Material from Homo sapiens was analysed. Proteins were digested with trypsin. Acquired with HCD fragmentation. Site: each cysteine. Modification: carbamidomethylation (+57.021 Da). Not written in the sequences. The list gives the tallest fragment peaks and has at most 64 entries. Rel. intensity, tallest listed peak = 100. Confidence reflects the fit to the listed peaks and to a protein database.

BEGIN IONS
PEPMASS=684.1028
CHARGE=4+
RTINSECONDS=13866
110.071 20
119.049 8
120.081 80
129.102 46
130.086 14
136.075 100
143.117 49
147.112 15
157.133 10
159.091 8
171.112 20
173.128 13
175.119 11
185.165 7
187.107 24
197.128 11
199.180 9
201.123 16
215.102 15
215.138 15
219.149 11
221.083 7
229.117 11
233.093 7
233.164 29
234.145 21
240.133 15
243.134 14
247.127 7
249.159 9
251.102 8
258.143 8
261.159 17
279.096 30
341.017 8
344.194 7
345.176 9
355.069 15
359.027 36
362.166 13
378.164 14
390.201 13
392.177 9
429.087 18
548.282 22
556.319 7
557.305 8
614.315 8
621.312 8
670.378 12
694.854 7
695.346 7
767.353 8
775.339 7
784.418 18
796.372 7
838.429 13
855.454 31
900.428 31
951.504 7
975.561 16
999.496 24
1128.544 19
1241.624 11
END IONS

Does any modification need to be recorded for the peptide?
No, there is none to report.

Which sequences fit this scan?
{"AVEKELNALYDVFLEVSQHWQSK": "99%"}

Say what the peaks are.
Imm-H (110.07); Imm-F (120.08); y1-H2O (129.10); y1-NH3 (130.09); Imm-Y (136.08); a2 (143.12); y1 (147.11); Imm-W (159.09); b2 (171.11); internal VS (187.11); internal DV (215.10); internal EL-CO (215.14); y5+++ (229.12); internal FL-CO (233.16); y2 (234.15); internal EK-H2O (240.13); internal EL (243.13); internal YD-CO (251.10); internal EK (258.14); internal FL (261.16); internal YD (279.10); y3-H2O (344.19); y3-NH3 (345.18); internal YDV (378.16); internal FLE (390.20); internal LYD (392.18); y4 (548.28); b10-H2O++ (557.31); y10++ (621.31); b6 (670.38); y11++ (694.85); b7 (784.42); y6-NH3 (796.37); b8-NH3 (838.43); b8 (855.45); y7 (900.43); b9-NH3 (951.50); y8 (999.50); y9 (1128.54); y10 (1241.62)

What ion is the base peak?
m/z 136.075 = Imm-Y; the immonium ion of tyrosine.

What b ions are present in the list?
b2, b6, b7 and b8.

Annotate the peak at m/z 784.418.
The signal at m/z 784.418 is annotated b7: the first 7 residues (AVEKELN), charge 1+.

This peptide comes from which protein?
Deoxyribonuclease-1-like 1 (DNASE1L1, P49184), residues 153 to 175.